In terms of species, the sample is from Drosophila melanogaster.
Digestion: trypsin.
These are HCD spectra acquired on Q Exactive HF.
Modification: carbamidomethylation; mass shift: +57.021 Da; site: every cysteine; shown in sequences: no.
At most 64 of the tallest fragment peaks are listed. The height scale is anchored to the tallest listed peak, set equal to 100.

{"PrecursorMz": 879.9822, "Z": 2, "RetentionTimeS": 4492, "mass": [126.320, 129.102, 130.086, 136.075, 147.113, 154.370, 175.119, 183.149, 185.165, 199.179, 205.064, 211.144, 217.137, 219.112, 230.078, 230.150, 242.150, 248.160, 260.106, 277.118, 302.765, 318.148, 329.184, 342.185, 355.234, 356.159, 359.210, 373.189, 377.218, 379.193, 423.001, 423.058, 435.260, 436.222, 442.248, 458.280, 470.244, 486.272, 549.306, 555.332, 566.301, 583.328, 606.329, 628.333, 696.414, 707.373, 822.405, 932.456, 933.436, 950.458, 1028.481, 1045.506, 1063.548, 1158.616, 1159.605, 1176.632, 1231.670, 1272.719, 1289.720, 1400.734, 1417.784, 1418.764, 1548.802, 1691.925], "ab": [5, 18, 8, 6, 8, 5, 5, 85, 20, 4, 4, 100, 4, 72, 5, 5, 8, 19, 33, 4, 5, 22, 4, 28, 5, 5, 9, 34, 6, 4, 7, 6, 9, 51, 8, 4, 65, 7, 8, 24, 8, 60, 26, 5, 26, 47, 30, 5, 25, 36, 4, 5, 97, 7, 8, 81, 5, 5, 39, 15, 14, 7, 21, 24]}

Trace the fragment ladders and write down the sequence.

Precursor (2+) at m/z 879.9822: neutral mass 1757.950 Da.

y-ion ladder, read starting at the C-terminus, from H2O plus a proton (19.018):
y1 147.113: +128.095 = K
y2 248.160: +101.047 = T
y4 436.222: +188.062 = a gap consistent with G + M, or S + T
y5 549.306: +113.084 = L/I
y6 606.329: +57.023 = G
y7 707.373: +101.044 = T
y8 822.405: +115.032 = D
y9 950.458: +128.053 = Q
y10 1063.548: +113.090 = L/I
y11 1176.632: +113.084 = L/I
y12 1289.720: +113.088 = L/I
y13 1417.784: +128.064 = Q
End of the y ladder to MH+: 341.17 = an unassigned stretch

In the b series, reading runs from the N-terminus and begins at a proton (1.007):
b2 211.144: +210.137 = a gap consistent with L/I + P
b3 342.185: +131.041 = M
b4 470.244: +128.059 = Q
b5 583.328: +113.084 = L/I
b6 696.414: +113.086 = L/I

Together the steps give <210.137>MQLLLQDTGL<188.062>TK, with each open stretch written as its mass. Each L may be isoleucine.

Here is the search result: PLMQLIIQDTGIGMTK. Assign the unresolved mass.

Gap 210.137 -> PL (210.137)
Gap 188.062 -> GM (188.062)
The whole peptide comes to 1757.942 Da, against 1757.950 measured.

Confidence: 99%
Annotation:
211.144: b2+
1063.548: y10+
183.149: a2+
1176.632: y11+
470.244: b4+
583.328: b5+
436.222: y4+
707.373: y7+
1289.720: y12+
950.458: y9+
373.189: internal-LMQ
260.106: internal-MQ
822.405: y8+
342.185: b3+
606.329: y6+
696.414: b6+
933.436: y9-NH3+
555.332: a5+
1548.802: y14+
248.160: y2+
129.102: y1-H2O+
1400.734: y13-NH3+
1417.784: y13+
147.113: y1+
242.150: internal-QL
442.248: a4+
549.306: y5+
566.301: b5-NH3+
130.086: y1-NH3+
1159.605: y11-NH3+
1158.616: y11-H2O+
486.272: internal-LMQL
932.456: y9-H2O+
230.150: y2-H2O+
355.234: internal-QLI
329.184: internal-TGIG